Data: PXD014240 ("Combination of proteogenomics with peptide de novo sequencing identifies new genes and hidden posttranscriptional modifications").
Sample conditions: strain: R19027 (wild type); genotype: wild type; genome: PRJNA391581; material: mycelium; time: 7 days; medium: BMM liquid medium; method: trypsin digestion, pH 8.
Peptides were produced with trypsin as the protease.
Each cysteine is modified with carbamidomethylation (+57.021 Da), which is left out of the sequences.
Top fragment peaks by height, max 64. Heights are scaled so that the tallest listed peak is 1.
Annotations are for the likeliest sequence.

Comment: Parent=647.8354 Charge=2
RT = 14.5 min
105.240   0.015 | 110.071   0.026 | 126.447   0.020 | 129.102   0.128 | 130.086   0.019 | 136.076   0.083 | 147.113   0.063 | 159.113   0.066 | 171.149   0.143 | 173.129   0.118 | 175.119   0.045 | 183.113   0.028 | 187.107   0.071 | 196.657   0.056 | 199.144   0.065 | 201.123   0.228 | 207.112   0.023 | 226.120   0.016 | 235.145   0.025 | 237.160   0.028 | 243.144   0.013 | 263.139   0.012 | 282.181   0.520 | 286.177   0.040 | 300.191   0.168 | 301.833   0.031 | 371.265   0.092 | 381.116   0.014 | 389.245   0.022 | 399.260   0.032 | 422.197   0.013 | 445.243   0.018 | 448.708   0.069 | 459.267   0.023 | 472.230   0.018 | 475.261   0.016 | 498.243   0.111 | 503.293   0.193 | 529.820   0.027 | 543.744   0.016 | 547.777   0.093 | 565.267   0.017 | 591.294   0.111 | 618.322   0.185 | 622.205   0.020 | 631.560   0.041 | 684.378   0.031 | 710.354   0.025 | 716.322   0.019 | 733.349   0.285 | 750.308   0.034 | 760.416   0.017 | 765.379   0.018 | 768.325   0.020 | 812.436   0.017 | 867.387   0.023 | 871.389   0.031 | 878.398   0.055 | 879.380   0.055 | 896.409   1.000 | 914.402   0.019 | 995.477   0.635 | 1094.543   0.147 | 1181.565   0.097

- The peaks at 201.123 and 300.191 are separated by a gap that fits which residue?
  Observed 99.068, residue mass 99.068, matched to valine (V).

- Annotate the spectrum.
  896.409 y8, 995.477 y9, 282.181 b3-H2O, 733.349 y7, 201.123 b2, 503.293 y5, 618.322 y6, 300.191 b3, 1094.543 y10, 171.149 int. VV-CO, 129.102 y1-H2O, 173.129 a2, 498.243 y9++, 591.294 y11++, 547.777 y10++, 371.265 a4, 136.076 immonium Y, 187.107 int. SV, 448.708 y8++, 159.113 int. SV-CO, 199.144 int. VV, 147.113 y1, 879.380 y8-NH3, 878.398 y8-H2O, 286.177 int. SVV, 399.260 b4, 183.113 b2-H2O, 235.145 int. VY-CO, 716.322 y7-NH3, 130.086 y1-NH3, 243.144 int. NK, 263.139 int. VY

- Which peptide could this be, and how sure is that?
  LSVVYDDGGNKK, firm, 99%

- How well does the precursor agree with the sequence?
  We calculate m/z 647.8355, so the error is -0.2 ppm.

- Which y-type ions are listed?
  y1, y5, y6, y7, y8, y9, y10 and y11.

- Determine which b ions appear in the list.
  b2, b3 and b4.

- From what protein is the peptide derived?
  Chalcone isomerase domain-containing protein (SMACR_03921, A0A8S8ZZH1), residues 319 to 330.